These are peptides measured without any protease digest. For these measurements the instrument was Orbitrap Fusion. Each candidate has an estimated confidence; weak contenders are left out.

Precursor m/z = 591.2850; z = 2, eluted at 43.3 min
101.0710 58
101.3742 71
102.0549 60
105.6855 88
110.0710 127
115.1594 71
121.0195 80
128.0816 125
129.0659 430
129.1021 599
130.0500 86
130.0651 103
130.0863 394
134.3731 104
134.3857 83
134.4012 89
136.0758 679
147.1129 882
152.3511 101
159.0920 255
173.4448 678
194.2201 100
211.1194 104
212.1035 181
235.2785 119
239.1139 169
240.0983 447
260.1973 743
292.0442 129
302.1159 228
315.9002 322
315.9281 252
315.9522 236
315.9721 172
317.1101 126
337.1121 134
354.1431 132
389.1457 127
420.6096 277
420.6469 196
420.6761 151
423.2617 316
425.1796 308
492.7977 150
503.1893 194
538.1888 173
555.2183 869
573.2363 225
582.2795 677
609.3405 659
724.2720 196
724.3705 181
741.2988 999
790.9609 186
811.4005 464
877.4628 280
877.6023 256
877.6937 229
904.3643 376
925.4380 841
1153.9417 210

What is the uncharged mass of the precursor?
1180.555 Da, found by subtracting 1.00728 from the m/z and multiplying the difference by 2.

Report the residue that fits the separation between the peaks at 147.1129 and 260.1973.
The distance between the peaks is 113.0844, which fits the residue mass of leucine or isoleucine (L/I), 113.0841.

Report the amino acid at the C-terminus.
K (lysine).

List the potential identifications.
- QQNSDWYLK: 99%

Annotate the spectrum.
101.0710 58 a1
101.3742 71 n/a
102.0549 60 n/a
105.6855 88 n/a
110.0710 127 n/a
115.1594 71 n/a
121.0195 80 n/a
128.0816 125 n/a
129.0659 430 n/a
129.1021 599 y1-H2O
130.0500 86 n/a
130.0651 103 n/a
130.0863 394 y1-NH3
134.3731 104 n/a
134.3857 83 n/a
134.4012 89 n/a
136.0758 679 immonium Y
147.1129 882 y1
152.3511 101 n/a
159.0920 255 immonium W
173.4448 678 n/a
194.2201 100 n/a
211.1194 104 n/a
212.1035 181 n/a
235.2785 119 n/a
239.1139 169 b2-H2O
240.0983 447 b2-NH3
260.1973 743 y2
292.0442 129 n/a
302.1159 228 internal-DW
315.9002 322 n/a
315.9281 252 n/a
315.9522 236 n/a
315.9721 172 n/a
317.1101 126 internal-NSD
337.1121 134 n/a
354.1431 132 b3-NH3
389.1457 127 internal-SDW
420.6096 277 n/a
420.6469 196 n/a
420.6761 151 n/a
423.2617 316 y3
425.1796 308 n/a
492.7977 150 n/a
503.1893 194 internal-NSDW
538.1888 173 n/a
555.2183 869 b5-H2O
573.2363 225 n/a
582.2795 677 precursor-H2O++
609.3405 659 y4
724.2720 196 n/a
724.3705 181 y5
741.2988 999 b6-H2O
790.9609 186 n/a
811.4005 464 y6
877.4628 280 n/a
877.6023 256 n/a
877.6937 229 n/a
904.3643 376 b7-H2O
925.4380 841 y7
1153.9417 210 n/a

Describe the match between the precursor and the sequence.
Error in ppm: +3.5 (calculated m/z 591.2829).

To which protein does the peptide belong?
Ras GTPase-activating-like protein IQGAP1 (IQGAP1, P46940), residues 340 to 348.

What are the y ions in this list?
y1, y2, y3, y4, y5, y6 and y7.

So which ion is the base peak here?
The signal at m/z 741.2988 corresponds to b6-H2O, namely the first 6 residues (QQNSDW), charge 1+ after loss of water.